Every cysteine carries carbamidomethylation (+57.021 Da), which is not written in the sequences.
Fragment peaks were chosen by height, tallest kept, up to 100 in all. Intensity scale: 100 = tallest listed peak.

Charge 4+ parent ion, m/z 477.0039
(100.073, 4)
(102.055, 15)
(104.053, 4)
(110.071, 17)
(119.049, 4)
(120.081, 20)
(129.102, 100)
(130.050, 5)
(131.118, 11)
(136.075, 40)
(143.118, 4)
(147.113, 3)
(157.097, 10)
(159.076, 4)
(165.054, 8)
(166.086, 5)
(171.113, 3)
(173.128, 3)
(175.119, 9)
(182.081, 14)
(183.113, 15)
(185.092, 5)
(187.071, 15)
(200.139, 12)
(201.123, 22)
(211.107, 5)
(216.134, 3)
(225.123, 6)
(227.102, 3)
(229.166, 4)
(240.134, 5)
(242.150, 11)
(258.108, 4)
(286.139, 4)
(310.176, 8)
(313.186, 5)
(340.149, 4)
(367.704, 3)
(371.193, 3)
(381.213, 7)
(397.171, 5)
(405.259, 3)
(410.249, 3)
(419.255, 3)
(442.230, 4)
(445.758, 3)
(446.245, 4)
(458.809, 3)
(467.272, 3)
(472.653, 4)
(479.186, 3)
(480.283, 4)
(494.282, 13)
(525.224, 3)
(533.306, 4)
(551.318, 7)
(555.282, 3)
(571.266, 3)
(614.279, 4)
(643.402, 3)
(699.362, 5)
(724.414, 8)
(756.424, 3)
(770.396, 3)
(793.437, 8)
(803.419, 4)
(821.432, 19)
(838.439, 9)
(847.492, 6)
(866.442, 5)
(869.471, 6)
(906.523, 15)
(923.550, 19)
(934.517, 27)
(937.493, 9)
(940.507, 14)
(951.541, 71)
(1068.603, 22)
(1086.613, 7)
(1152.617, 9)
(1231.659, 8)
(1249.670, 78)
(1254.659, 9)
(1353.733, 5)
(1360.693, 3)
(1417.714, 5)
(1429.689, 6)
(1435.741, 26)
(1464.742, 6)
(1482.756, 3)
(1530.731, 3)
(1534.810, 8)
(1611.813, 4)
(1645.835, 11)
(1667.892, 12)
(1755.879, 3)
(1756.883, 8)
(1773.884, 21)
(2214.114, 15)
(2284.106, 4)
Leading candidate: IQEVGEPSKEEKAVAKY (0.99)
Chemical formula: C84H137N21O29
Calculated mass: 1903.9891 Da
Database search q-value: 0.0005
From protein: Translocation protein SEC62 (Sec62, Q8BU14)
Organism: Mus musculus
Observed mass: 1903.986 Da
Annotated peaks: 102.055 = Imm-E; 136.075 = Imm-Y; 182.081 = y1; 225.123 = b2-17; 242.150 = b2; 286.139 = EVG internal; 310.176 = y2; 313.186 = PSK internal; 371.193 = b3; 381.213 = y3; 442.230 = EPSK internal; 480.283 = y4; 533.306 = y9^2; 551.318 = y5; 555.282 = y15^3; 699.362 = PSKEEK internal; 937.493 = y8; 1152.617 = y10; 1231.659 = y11-18; 1249.670 = y11; 1360.693 = y12-18; 1435.741 = y13; 1534.810 = y14; 1645.835 = y15-18; 1773.884 = y16-18

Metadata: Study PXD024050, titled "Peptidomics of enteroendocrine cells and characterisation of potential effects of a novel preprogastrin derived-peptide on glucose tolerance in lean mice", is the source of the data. Biological source: Mus musculus. The samples were not digested with a protease. Acquisition was done on Q Exactive.